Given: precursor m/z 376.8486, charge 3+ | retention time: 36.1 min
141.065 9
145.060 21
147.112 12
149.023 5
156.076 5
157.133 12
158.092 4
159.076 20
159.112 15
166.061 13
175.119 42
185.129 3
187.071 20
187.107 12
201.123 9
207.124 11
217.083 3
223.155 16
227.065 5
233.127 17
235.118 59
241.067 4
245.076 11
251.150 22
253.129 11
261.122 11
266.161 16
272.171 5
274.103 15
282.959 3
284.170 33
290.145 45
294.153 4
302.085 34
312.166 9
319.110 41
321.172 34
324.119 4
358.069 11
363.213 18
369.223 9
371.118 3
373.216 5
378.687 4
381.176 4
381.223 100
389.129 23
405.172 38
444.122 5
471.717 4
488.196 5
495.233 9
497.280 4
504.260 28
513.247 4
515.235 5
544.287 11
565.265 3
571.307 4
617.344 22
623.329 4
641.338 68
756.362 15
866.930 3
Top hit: VSGEDPYPHK
How sure: 99%
Could also be: -
Mods: none
Elemental formula: C50H73N13O17
Monoisotopic mass: 1127.5247 Da
Bond coverage: 8 of 9
Measured neutral mass: 1127.524 Da
Residues the ladder does not order: G3-E4
Peak annotations: 147.112 y1; 284.170 y2; 381.223 y3; 544.287 y4; 641.338 y5; 321.172 y5^2; 756.362 y6; 378.687 y6^2; 471.717 y8^2; 515.235 y9^2; 187.107 b2; 488.196 b5; 266.161 y2-18; 363.213 y3-18; 159.112 a2; 274.103 internal-SGE; 389.129 internal-SGED; 495.233 internal-PYPH

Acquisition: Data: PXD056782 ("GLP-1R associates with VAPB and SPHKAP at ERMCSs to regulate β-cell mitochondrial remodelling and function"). The sample is from Rattus norvegicus. Sample conditions: material: beta cell line (insulinoma cells); extract: anti-FLAG co-immunoprecipitate, on-bead tryptic digest. The protease here was trypsin. Spectra were acquired by HCD fragmentation; the instrument was Q Exactive.